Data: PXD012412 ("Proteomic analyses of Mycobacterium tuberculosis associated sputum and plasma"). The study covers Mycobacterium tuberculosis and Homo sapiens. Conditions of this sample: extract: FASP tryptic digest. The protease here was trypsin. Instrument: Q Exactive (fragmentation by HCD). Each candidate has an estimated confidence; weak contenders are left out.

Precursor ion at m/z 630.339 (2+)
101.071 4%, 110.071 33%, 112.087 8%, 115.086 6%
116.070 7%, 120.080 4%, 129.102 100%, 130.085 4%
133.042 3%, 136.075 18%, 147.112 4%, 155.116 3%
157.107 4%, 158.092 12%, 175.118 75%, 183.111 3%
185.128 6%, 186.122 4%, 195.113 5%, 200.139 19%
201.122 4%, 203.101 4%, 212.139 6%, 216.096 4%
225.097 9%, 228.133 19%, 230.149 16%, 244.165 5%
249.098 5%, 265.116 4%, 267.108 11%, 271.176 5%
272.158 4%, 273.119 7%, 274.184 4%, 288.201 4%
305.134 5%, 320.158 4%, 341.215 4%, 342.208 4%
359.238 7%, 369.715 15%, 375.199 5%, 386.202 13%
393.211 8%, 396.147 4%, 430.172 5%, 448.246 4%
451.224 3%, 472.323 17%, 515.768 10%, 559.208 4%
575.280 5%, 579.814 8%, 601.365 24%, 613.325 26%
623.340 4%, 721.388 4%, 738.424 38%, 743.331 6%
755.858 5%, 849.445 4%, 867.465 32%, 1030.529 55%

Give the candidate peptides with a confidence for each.
TKYEHELALR
Match probability: 99%
Runners-up: none found

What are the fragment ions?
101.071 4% unknown, 110.071 33% H immonium, 112.087 8% R-NH3 immonium, 115.086 6% unknown
116.070 7% unknown, 120.080 4% unknown, 129.102 100% unknown, 130.085 4% unknown
133.042 3% unknown, 136.075 18% Y immonium, 147.112 4% unknown, 155.116 3% unknown
157.107 4% y1-H2O, 158.092 12% y1-NH3, 175.118 75% y1, 183.111 3% unknown
185.128 6% int. LA, 186.122 4% unknown, 195.113 5% unknown, 200.139 19% unknown
201.122 4% unknown, 203.101 4% unknown, 212.139 6% b2-H2O, 216.096 4% unknown
225.097 9% unknown, 228.133 19% unknown, 230.149 16% b2, 244.165 5% unknown
249.098 5% int. EH-H2O, 265.116 4% unknown, 267.108 11% int. EH, 271.176 5% y2-NH3
272.158 4% unknown, 273.119 7% unknown, 274.184 4% unknown, 288.201 4% y2
305.134 5% unknown, 320.158 4% unknown, 341.215 4% unknown, 342.208 4% unknown
359.238 7% y3, 369.715 15% y6(2+), 375.199 5% b3-H2O, 386.202 13% unknown
393.211 8% b3, 396.147 4% int. EHE, 430.172 5% int. YEH, 448.246 4% unknown
451.224 3% b7(2+), 472.323 17% y4, 515.768 10% y8(2+), 559.208 4% unknown
575.280 5% unknown, 579.814 8% y9(2+), 601.365 24% y5, 613.325 26% unknown
623.340 4% unknown, 721.388 4% unknown, 738.424 38% y6, 743.331 6% unknown
755.858 5% unknown, 849.445 4% unknown, 867.465 32% y7, 1030.529 55% y8

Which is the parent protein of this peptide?
Keratin, type I cytoskeletal 16 (KRT16, P08779, Homo sapiens), residues 204 to 213.

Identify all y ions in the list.
y1, y2, y3, y4, y5, y6, y7, y8 and y9.

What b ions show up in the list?
b2, b3 and b7.